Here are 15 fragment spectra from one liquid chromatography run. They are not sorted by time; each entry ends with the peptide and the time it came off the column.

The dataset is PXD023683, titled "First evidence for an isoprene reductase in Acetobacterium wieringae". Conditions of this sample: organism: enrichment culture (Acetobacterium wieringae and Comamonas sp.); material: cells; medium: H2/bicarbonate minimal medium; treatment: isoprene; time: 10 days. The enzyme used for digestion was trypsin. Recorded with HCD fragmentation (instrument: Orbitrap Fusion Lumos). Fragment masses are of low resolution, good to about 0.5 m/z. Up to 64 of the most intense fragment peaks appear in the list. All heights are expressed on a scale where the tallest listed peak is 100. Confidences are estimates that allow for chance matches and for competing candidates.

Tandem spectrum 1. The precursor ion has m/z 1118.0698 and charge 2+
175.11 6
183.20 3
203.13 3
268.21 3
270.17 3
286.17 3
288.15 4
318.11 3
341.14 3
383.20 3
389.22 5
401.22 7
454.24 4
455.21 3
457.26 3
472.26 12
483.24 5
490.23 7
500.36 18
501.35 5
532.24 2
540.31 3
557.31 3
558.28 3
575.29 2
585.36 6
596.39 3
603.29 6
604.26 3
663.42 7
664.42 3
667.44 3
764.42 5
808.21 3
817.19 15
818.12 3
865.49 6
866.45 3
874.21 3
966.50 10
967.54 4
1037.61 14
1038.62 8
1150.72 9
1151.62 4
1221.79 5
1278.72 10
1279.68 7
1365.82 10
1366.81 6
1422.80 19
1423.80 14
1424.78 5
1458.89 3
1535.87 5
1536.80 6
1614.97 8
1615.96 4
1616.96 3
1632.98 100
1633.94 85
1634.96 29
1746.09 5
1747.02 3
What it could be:
  AMADTLPLGSGALATTTYPLDR | 98%
Labelled peaks:
y4 500.36
y5 663.42
y6 764.42
y7 865.49
y8 966.50
y9 1037.61
y10 1150.72
y11 1221.79
y12 1278.72
y13 1365.82
y14 1422.80
y15 1535.87
y16 1632.98
y16²⁺ 817.19
y17 1746.09
b2 203.13
b4 389.22
b5 490.23
b6 603.29
y4-NH3 483.24
y16-H2O 1614.97
b5-H2O 472.26
b6-H2O 585.36
a6 575.29
y4 iso1 501.35
b6 iso1 604.26
y5 iso1 664.42
y7 iso1 866.45
y8 iso1 967.54
y9 iso1 1038.62
y10 iso1 1151.62
y12 iso1 1279.68
y13 iso1 1366.81
y14 iso1 1423.80
y15 iso1 1536.80
y16 iso1 1633.94
y17 iso1 1747.02
Recorded at 38.6 min

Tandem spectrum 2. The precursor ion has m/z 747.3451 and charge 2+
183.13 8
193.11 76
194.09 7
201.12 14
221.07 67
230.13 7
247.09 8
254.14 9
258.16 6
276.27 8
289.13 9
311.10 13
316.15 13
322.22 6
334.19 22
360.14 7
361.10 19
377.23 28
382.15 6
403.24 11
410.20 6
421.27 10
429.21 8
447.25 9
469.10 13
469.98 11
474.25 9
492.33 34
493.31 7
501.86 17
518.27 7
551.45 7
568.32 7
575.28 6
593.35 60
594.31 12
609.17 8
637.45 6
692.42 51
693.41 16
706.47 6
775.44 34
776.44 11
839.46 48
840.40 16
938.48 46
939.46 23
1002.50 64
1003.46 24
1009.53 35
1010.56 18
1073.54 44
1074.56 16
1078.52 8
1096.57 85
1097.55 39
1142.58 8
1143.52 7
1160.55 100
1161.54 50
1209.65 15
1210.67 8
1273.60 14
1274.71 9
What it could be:
  GYLSAYM(ox)VTDTEK | 99%
Labelled peaks:
y2 276.27
y3 377.23
y5 593.35
y6 692.42
y7 839.46
y8 1002.50
y8²⁺ 501.86
y9 1073.54
y10 1160.55
y11 1273.60
b2 221.07
b3 334.19
b4 421.27
y2-H2O 258.16
y3-NH3 360.14
y5-H2O 575.28
y10-H2O 1142.58
b3-H2O 316.15
b4-H2O 403.24
a2 193.11
b5-H2O or y4-H2O 474.25
y4 or b5 492.33
y5 iso1 594.31
y6 iso1 693.41
y7 iso1 840.40
y8 iso1 1003.46
y9 iso1 1074.56
y10 iso1 1161.54
y11 iso1 1274.71
Recorded at 30.9 min

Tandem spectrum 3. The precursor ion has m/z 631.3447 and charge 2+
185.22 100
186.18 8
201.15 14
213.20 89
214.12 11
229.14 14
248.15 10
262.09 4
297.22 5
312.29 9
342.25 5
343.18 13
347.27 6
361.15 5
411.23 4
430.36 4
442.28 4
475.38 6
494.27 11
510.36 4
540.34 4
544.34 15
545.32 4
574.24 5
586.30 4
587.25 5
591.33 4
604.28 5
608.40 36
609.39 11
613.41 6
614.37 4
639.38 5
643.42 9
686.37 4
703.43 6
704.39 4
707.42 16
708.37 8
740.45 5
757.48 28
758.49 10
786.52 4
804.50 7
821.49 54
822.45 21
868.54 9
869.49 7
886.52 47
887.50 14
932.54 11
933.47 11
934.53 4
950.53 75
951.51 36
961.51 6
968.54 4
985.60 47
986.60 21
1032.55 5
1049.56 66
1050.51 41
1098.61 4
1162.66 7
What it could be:
  VLVENVNM(ox)VTK | 99%
Labelled peaks:
y2 248.15
y3 347.27
y4 494.27
y5 608.40
y6 707.42
y7 821.49
y7²⁺ 411.23
y8 950.53
y9 1049.56
y10 1162.66
b2 213.20
b3 312.29
y5-NH3 591.33
y7-NH3 804.50
y8-H2O 932.54
y9-NH3 1032.55
b10-NH3 1098.61
a2 185.22
a7 740.45
y5 iso1 609.39
y6 iso1 708.37
y7 iso1 822.45
y8 iso1 951.51
y9 iso1 1050.51
Recorded at 28.4 min

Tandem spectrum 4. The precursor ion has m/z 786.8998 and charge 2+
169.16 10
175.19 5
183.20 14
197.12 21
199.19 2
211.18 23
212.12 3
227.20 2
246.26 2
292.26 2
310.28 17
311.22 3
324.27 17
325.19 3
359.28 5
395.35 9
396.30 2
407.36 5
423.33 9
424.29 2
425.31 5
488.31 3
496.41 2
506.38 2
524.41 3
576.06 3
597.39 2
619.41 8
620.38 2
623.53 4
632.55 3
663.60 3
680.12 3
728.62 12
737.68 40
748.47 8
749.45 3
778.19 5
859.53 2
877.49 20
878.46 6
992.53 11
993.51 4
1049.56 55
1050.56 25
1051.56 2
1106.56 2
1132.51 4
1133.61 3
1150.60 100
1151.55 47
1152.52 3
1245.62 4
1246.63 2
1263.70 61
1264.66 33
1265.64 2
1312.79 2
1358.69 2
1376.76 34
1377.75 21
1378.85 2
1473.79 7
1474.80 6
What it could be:
  VPLLTGDEEMELAR | 99%
Labelled peaks:
y1 175.19
y2 246.26
y3 359.28
y4 488.31
y5 619.41
y6 748.47
y7 877.49
y8 992.53
y9 1049.56
y10 1150.60
y10²⁺ 576.06
y11 1263.70
y11²⁺ 632.55
y12 1376.76
y13 1473.79
y13²⁺ 737.68
b2 197.12
b3 310.28
b4 423.33
b5 524.41
y7-H2O 859.53
y10-H2O 1132.51
y11-H2O 1245.62
y12-H2O 1358.69
y13-H2O²⁺ 728.62
b3-H2O 292.26
b5-H2O 506.38
a2 169.16
a4 395.35
a5 496.41
precursor-H2O²⁺ 778.19
b4 iso1 424.29
y5 iso1 620.38
y6 iso1 749.45
y7 iso1 878.46
y8 iso1 993.51
y9 iso1 1050.56
y10 iso1 1151.55
y11 iso1 1264.66
y12 iso1 1377.75
y13 iso1 1474.80
Recorded at 35.8 min

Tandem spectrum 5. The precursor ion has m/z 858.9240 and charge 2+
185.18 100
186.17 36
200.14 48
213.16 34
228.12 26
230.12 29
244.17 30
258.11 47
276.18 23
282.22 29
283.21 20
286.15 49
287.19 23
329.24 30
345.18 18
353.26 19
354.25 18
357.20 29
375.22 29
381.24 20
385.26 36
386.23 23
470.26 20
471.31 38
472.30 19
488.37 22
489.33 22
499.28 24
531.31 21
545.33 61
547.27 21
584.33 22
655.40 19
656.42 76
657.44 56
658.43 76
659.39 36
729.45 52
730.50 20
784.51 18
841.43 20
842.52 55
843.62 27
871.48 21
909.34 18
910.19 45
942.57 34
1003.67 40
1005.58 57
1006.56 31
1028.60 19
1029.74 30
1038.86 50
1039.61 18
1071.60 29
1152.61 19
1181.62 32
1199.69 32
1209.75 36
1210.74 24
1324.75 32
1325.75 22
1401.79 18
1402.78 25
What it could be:
  TAGYDGFYLAIGAQGGR | 99%
Labelled peaks:
y5 488.37
y6 545.33
y7 658.43
y8 729.45
y9 842.52
y10 1005.58
y11 1152.61
y12 1209.75
y13 1324.75
b3 230.12
y5-H2O 470.26
y5-NH3 471.31
b4-H2O 375.22
b6-H2O 547.27
y7 iso1 659.39
y8 iso1 730.50
y9 iso1 843.62
y10 iso1 1006.56
y12 iso1 1210.74
y13 iso1 1325.75
Recorded at 37.4 min

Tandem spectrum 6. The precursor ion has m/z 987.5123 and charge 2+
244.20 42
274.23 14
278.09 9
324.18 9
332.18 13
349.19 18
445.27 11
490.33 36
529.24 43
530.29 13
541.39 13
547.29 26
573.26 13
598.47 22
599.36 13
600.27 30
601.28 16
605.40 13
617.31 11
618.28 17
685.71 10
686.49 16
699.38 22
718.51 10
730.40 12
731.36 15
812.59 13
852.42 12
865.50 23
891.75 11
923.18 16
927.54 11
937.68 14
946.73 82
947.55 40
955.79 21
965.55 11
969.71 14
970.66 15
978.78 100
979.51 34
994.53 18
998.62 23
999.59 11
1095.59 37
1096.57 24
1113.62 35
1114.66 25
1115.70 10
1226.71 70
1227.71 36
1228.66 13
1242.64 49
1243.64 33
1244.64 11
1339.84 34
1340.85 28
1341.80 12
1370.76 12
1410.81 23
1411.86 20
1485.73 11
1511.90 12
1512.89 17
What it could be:
  QGYNTAILDADITGPSIPK | 99%
Labelled peaks:
y2 244.20
y5 541.39
y6 598.47
y7 699.38
y8 812.59
y9 927.54
y10 998.62
y11 1113.62
y12 1226.71
y13 1339.84
y14 1410.81
y15 1511.90
b3 349.19
b3-NH3 332.18
b4-H2O 445.27
b5-NH3 547.29
b6-H2O 617.31
b6-NH3 618.28
b7-H2O 730.40
b7-NH3 731.36
precursor-H2O²⁺ 978.78
y10 iso1 999.59
y11 iso1 1114.66
y12 iso1 1227.71
y13 iso1 1340.85
y14 iso1 1411.86
Recorded at 36.4 min

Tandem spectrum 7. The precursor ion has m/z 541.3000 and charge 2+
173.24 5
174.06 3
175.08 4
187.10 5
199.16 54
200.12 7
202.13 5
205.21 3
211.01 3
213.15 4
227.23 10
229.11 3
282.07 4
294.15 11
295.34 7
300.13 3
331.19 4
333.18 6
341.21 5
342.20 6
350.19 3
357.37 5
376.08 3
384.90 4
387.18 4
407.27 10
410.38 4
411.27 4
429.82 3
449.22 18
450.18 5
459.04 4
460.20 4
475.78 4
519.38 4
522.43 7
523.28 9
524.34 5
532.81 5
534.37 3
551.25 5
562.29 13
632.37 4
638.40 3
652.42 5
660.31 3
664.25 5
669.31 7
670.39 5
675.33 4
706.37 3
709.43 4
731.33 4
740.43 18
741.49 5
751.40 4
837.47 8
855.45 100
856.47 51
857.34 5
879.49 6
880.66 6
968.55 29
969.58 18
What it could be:
  IIDAFDLFK | 99%
Labelled peaks:
y2 294.15
y3 407.27
y5 669.31
y6 740.43
y7 855.45
y8 968.55
b2 227.23
b3 342.20
b6 675.33
y5-NH3 652.42
y7-H2O 837.47
a2 199.16
y6 iso1 741.49
y7 iso1 856.47
y8 iso1 969.58
Recorded at 41.7 min

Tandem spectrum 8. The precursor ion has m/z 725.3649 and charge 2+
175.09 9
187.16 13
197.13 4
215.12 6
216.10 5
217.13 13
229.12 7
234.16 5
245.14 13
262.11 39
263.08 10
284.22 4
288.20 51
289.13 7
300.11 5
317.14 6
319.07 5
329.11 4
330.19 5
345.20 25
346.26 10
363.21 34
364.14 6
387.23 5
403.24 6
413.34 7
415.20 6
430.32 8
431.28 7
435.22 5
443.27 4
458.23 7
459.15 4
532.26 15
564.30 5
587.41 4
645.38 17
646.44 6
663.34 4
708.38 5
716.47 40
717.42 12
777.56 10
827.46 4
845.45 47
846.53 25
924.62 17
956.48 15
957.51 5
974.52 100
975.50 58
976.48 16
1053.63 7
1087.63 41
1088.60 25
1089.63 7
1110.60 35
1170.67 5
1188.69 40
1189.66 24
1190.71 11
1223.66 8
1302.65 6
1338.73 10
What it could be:
  FNTIEEALEDLR | 99%
Labelled peaks:
y1 175.09
y2 288.20
y3 403.24
y4 532.26
y5 645.38
y7 845.45
y8 974.52
y9 1087.63
y10 1188.69
y11 1302.65
b2 262.11
b3 363.21
y7-H2O 827.46
y8-H2O 956.48
y10-H2O 1170.67
b2-NH3 245.14
b3-H2O 345.20
b4-H2O 458.23
b5-H2O 587.41
a2 234.16
b3 iso1 364.14
y5 iso1 646.44
y7 iso1 846.53
y8 iso1 975.50
y9 iso1 1088.60
y10 iso1 1189.66
Recorded at 41.1 min

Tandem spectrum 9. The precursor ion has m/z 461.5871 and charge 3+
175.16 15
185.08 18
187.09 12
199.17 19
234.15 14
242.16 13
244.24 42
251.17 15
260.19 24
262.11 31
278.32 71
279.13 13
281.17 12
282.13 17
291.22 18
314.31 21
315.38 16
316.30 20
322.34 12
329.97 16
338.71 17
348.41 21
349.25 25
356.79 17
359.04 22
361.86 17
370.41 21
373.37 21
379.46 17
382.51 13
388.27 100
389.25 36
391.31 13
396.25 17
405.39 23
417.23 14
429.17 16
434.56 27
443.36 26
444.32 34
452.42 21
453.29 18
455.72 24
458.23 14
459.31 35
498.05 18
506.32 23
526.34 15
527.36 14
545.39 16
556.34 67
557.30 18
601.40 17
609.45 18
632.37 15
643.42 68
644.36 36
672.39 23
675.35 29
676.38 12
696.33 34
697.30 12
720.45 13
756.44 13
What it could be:
  M(ox)KLHTLSPAPGSK | 99%
Labelled peaks:
y2 234.15
y3 291.22
y4 388.27
y5 459.31
y6 556.34
y7 643.42
y7²⁺ 322.34
y8 756.44
y10²⁺ 498.05
b4 526.34
y6 iso1 557.30
y7 iso1 644.36
Recorded at 23.4 min

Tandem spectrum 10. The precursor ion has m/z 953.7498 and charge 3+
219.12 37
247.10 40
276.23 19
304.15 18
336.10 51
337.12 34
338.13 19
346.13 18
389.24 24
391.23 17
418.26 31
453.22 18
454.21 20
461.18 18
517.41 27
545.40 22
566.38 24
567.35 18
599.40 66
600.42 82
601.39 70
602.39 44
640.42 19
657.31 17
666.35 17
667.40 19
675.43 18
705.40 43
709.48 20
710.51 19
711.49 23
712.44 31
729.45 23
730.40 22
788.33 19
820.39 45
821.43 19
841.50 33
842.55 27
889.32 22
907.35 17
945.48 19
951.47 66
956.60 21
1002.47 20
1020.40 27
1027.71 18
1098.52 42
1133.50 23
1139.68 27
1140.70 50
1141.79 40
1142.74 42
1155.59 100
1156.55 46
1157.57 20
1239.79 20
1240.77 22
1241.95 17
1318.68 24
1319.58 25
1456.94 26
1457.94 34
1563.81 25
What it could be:
  DMVDQGC(cam)TIIYGTSYGFMDGMVEAAK | 99%
Labelled peaks:
y4 418.26
y5 517.41
y7 705.40
y8 820.39
y9 951.47
y10 1098.52
y11 1155.59
y12 1318.68
y15 1563.81
y19²⁺ 1027.71
b2 247.10
b3 346.13
b4 461.18
b8 907.35
b8²⁺ 454.21
b9 1020.40
b10 1133.50
b7-H2O 788.33
b8-H2O 889.32
b9-H2O 1002.47
a2 219.12
y8 iso1 821.43
y11 iso1 1156.55
y12 iso1 1319.58
Recorded at 42.1 min

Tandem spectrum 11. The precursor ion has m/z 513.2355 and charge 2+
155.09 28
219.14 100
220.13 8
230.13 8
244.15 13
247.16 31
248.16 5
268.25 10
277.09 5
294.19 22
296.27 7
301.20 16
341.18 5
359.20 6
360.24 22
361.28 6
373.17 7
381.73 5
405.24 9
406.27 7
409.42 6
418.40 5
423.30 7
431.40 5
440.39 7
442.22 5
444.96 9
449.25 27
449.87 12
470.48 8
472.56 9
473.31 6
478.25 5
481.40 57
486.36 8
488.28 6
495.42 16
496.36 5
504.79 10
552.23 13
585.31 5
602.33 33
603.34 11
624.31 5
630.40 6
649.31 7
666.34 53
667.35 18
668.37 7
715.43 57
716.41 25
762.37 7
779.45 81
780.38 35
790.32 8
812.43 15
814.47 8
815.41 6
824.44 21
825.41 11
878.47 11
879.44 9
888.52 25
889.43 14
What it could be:
  M(ox)VINEEM(ox)K | 99%
Labelled peaks:
y2 294.19
y3 423.30
y4 552.23
y5 666.34
y6 779.45
y7 878.47
b2 247.16
b3 360.24
b5 603.34
b7 879.44
y3-H2O 405.24
y5-NH3 649.31
y6-NH3 762.37
b2-NH3 230.13
b5-H2O 585.31
a2 219.14
b3 iso1 361.28
y5 iso1 667.35
y6 iso1 780.38
Recorded at 22.3 min

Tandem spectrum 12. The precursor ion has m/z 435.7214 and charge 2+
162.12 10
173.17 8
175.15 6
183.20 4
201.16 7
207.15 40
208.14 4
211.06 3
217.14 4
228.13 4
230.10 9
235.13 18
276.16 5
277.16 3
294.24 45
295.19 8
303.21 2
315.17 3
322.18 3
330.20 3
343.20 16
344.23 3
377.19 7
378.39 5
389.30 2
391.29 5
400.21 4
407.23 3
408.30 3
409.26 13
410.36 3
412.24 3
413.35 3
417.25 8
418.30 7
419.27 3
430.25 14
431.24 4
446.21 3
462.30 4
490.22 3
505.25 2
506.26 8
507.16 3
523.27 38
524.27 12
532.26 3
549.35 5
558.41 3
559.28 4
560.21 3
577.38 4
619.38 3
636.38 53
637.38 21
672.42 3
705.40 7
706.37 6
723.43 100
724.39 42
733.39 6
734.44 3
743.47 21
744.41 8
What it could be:
  FSINDFK | 99%
Labelled peaks:
y2 294.24
y3 409.26
y4 523.27
y5 636.38
y6 723.43
b2 235.13
b4 462.30
b5 577.38
y3-H2O 391.29
y4-H2O 505.25
y4-NH3 506.26
y5-NH3 619.38
y6-H2O 705.40
b2-H2O 217.14
b3-H2O 330.20
b5-H2O 559.28
a2 207.15
a5 549.35
y3 iso1 410.36
y4-NH3 iso1 507.16
y4 iso1 524.27
y5 iso1 637.38
Recorded at 33.4 min

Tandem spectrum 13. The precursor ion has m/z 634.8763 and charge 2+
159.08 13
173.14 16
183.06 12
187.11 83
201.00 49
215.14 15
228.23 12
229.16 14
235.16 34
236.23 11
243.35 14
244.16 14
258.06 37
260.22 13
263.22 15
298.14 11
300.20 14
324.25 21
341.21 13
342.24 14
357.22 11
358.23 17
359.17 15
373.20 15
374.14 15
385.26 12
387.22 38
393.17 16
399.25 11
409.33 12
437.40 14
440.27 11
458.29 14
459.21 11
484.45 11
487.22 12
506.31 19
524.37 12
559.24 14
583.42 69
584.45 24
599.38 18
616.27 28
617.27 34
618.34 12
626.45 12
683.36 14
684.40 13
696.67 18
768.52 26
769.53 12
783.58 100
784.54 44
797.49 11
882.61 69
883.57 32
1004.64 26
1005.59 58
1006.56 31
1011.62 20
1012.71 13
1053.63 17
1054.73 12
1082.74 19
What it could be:
  GEAEVSLPLLLK | 99%
Labelled peaks:
y2 260.22
y3 373.20
y5 583.42
y6 696.67
y7 783.58
y8 882.61
y9 1011.62
y10 1082.74
b2 187.11
b3 258.06
b4 387.22
a2 159.08
a5 458.29
y5 iso1 584.45
y7 iso1 784.54
y8 iso1 883.57
y9 iso1 1012.71
Recorded at 39.8 min

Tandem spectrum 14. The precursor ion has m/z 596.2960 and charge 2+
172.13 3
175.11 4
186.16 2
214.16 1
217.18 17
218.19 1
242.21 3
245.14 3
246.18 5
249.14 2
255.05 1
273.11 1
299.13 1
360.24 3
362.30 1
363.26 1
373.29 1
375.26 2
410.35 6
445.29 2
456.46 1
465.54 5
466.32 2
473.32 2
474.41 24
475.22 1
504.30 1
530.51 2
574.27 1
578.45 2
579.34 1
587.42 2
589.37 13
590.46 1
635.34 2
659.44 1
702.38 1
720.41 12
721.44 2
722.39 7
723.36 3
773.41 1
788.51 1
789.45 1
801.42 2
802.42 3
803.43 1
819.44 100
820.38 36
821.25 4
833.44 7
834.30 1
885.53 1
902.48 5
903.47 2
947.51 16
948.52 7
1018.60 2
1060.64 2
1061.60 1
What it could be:
  MIKPSMEEAR | 99%
Labelled peaks:
y1 175.11
y2 246.18
y5 635.34
y6 722.39
y7 819.44
y7²⁺ 410.35
y8 947.51
y8²⁺ 474.41
y9 1060.64
b2 245.14
y7-H2O 801.42
y7-NH3 802.42
a2 217.18
y6 iso1 723.36
y7-NH3 iso1 803.43
y7 iso1 820.38
y8 iso1 948.52
y9 iso1 1061.60
Recorded at 25.3 min

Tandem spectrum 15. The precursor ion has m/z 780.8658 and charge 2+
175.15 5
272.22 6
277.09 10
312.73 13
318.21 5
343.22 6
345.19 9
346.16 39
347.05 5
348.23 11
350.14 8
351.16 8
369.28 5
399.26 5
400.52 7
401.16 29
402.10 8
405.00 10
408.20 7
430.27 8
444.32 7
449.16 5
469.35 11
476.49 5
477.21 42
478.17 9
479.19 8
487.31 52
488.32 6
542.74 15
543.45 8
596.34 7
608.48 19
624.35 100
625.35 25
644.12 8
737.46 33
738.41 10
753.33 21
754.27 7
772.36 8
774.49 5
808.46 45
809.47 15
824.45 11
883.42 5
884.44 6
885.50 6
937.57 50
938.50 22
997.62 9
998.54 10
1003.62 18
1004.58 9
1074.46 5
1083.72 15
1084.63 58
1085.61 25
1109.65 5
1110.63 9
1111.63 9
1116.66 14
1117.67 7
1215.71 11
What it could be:
  (pyro)-QYAMFEAIHGSAPR | 99%
Labelled peaks:
y1 175.15
y2 272.22
y3 343.22
y4 430.27
y5 487.31
y7 737.46
y7²⁺ 369.28
y8 808.46
y8²⁺ 405.00
y9 937.57
y10 1084.63
y10²⁺ 542.74
y11 1215.71
y11²⁺ 608.48
y12²⁺ 644.12
b3 346.16
b4 477.21
b6 753.33
b7 824.45
b9 1074.46
a3 318.21
a4 449.16
a5 596.34
y5-H2O or y9²⁺ 469.35
y6 or b5 624.35
b4 iso1 478.17
y5 iso1 488.32
y7 iso1 738.41
b6 iso1 754.27
y8 iso1 809.47
y9 iso1 938.50
y10 iso1 1085.61
Recorded at 36.9 min